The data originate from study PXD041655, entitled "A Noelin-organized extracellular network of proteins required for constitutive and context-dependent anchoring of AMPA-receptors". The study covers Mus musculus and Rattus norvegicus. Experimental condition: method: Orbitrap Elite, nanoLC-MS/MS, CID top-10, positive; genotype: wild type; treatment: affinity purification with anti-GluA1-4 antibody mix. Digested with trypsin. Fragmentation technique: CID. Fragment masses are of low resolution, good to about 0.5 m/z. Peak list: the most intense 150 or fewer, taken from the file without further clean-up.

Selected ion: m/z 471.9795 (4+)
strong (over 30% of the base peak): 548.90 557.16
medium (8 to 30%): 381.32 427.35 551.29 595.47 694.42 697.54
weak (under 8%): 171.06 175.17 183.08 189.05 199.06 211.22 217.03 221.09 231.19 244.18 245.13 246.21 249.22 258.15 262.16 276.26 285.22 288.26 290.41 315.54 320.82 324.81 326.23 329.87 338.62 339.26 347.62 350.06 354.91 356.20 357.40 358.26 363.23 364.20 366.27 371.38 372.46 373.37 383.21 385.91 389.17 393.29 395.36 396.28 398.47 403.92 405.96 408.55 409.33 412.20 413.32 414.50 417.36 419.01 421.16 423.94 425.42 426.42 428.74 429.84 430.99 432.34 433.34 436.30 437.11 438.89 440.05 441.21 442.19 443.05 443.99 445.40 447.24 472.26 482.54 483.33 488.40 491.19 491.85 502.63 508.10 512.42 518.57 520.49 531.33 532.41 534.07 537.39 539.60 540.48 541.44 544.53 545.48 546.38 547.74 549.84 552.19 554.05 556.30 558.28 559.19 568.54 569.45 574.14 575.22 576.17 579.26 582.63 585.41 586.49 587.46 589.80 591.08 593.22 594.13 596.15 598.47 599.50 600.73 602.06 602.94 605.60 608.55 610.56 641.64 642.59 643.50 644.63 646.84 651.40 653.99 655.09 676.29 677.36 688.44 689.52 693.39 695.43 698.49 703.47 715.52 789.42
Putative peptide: TDFKSPIDQC[Carbamidomethyl]NPVHAR
Estimated probability: 99%
Could also be: none
Modifications: carbamidomethylation on C10; Calculated monoisotopic mass: 1883.8948 Da; Precursor error: -3.1 ppm; Bond coverage: 7 of 15; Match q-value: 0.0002; Neutral mass: 1883.889 Da
Labelled peaks:
- 189.05: a2
- 217.03: b2
- 383.21: y3
- 427.35: y7^2
- 491.19: y8^2
- 548.90: y9^2
- 557.16: y14^3
- 595.47: y15^3
- 697.54: y12^2